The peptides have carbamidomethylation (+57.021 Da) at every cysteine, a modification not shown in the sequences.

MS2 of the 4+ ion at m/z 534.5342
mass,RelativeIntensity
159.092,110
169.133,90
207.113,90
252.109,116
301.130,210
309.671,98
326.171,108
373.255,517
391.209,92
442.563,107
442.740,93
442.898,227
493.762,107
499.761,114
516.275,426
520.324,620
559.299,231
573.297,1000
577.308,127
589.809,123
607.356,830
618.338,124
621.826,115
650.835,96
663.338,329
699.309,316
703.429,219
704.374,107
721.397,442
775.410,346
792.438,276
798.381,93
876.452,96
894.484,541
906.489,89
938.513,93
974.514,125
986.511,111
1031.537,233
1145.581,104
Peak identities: 373.255 = y3, 520.324 = y4, 607.356 = y5, 721.397 = y6, 792.438 = y7, 391.209 = b3, 618.338 = b5, 309.671 = b5++, 894.484 = b7, 1031.537 = b8, 516.275 = b8++, 1145.581 = b9, 573.297 = b9++, 621.826 = b10++, 704.374 = y6-NH3, 775.410 = y7-NH3, 876.452 = y8-NH3, 663.338 = b11-H2O++, 207.113 = a2, 252.109 = int. HN, 301.130 = int. YH
Ranked matches:
  FSRVQIYHNPTANSFRVV: 99%
Modifications: none | Formula: C97H147N29O26 | Theoretical neutral mass: 2134.1072 Da | Mass error: +0.2 ppm | Explained intensity: 72% | Cleavages seen: 11 of 17 | Source protein: Vasodilator-stimulated phosphoprotein (Vasp, P70460) | Protein's organism: Mus musculus | Order not shown by the fragments: F1-R3, V4-Q5, I6-Y7, R16-V18

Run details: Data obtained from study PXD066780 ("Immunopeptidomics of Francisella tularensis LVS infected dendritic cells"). The peptides were measured without protease digestion. Instrument of acquisition: Q Exactive.